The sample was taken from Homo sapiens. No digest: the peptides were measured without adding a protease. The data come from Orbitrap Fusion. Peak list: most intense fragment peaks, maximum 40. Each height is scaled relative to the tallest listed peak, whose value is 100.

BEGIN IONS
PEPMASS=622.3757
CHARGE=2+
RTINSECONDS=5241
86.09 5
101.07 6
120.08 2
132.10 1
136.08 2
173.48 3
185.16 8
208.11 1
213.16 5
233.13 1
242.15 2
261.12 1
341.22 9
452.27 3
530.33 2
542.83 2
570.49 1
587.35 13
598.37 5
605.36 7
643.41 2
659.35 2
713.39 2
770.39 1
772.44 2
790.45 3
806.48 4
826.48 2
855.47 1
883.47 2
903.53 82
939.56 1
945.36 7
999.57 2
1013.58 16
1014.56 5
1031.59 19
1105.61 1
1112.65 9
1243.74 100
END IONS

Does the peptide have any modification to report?
No reportable modification.

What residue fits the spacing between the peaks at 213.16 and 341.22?
Spacing 128.06 -> glutamine (Q), residue mass 128.06.

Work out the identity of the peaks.
- y1 +L, 132.10
- y4 +REL, 530.33
- y5 +L, 643.41
- y6 +Y, 806.48
- y7 +P, 903.53
- y7++, 452.27
- y8 +Q, 1031.59
- b2 +VL, 213.16
- b3 +Q, 341.22
- b8, 999.57
- b9 +L, 1112.65
- y8-H2O, 1013.58
- y8-NH3, 1014.56
- a2, 185.16
- precursor, 1243.74
- internal-PY-CO, 233.13
- internal-LQ, 242.15
- internal-PY, 261.12
- internal-PYLRE, 659.35
- internal-PYLREL, 772.44
- Imm-L/I, 86.09
- Imm-Q, 101.07
- Imm-Y, 136.08

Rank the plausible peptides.
VLQPYLRELL [almost certain, 99%]

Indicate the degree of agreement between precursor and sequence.
The mass error is +2.6 ppm, as the calculated m/z is 622.3741.

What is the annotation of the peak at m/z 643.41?
m/z 643.41, ion y5, the last 5 residues (LRELL), charge 1+.

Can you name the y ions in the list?
y1, y4, y5, y6, y7 and y8.

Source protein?
E3 ubiquitin-protein ligase UBR5 (UBR5, O95071), residues 1097 to 1106.